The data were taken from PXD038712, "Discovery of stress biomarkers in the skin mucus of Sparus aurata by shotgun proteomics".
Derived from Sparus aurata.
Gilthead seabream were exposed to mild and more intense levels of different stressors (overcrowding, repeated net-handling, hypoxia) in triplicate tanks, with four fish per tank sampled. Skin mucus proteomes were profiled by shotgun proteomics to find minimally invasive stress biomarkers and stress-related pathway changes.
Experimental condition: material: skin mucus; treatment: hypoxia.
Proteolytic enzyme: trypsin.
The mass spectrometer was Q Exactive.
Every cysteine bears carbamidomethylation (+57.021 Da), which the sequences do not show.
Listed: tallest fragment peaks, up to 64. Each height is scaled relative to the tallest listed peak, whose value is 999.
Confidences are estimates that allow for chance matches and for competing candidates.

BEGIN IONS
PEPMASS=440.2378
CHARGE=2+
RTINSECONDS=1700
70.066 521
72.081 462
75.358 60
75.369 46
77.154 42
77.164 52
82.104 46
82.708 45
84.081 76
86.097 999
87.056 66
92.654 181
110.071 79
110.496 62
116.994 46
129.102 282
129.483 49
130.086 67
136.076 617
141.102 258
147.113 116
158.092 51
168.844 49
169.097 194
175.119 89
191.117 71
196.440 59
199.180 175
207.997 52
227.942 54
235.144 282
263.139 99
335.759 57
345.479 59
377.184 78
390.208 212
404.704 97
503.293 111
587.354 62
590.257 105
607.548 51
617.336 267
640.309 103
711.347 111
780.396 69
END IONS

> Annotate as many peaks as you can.
y1 175.119; y4 390.208; y5 503.293; y6 617.336; y7 780.396; b2 263.139; b3 377.184; y1-17 158.092; a2 235.144; imm. V 72.081; imm. L/I 86.097; imm. N 87.056; imm. Y 136.076

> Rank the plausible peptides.
VYNLGTGR
Confidence: 99%

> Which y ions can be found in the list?
y1, y4, y5, y6 and y7.

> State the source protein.
UDP-glucose 4-epimerase (GALE, A0A671YU19), residues 266 to 273.